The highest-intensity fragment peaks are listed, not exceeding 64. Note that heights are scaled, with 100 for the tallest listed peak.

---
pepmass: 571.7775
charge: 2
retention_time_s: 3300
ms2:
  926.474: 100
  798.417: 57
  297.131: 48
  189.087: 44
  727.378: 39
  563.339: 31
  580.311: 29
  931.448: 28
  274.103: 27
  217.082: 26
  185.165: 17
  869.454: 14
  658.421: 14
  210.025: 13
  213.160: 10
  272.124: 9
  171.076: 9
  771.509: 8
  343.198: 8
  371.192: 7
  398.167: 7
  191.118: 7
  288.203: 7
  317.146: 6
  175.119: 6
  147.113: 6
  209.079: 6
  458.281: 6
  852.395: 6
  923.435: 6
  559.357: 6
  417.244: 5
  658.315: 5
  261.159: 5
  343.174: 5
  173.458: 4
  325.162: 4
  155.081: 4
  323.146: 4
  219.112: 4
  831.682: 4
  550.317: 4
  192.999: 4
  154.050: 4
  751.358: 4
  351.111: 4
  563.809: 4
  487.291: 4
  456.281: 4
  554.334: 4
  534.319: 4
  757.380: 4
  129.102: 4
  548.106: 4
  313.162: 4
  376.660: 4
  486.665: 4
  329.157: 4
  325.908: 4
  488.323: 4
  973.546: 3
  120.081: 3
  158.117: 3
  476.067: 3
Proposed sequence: SEGAAFYELR (99%)
Modifications: none; Calculated mass: 1141.5404 Da; Error: +0.1 ppm; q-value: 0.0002; Taxon: Dehalococcoides mccartyi; Measured neutral mass: 1141.540 Da; Order not fixed by the main ion series: S1-E2
What each peak is:
120.081	immonium F
175.119	y1+
189.087	a2+
191.118	int(AF-CO)
217.082	b2+
219.112	int(AF)
274.103	b3+
288.203	y2+
398.167	b5-H2O+
417.244	y3+
580.311	y4+
727.378	y5+
798.417	y6+
869.454	y7+
926.474	y8+

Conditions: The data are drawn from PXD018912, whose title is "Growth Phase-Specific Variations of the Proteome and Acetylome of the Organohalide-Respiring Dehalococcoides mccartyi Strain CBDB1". Species of origin: Dehalococcoides mccartyi CBDB1. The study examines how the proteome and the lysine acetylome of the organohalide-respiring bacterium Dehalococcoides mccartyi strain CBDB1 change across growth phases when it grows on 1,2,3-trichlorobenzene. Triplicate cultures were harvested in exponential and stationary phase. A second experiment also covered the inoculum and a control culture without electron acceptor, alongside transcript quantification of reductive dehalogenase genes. Sample conditions: strain: CBDB1; material: cells; medium: carbonate-buffered synthetic medium with acetate, hydrogen and 1,2,3-trichlorobenzene. The protein sample was treated with trypsin for digestion.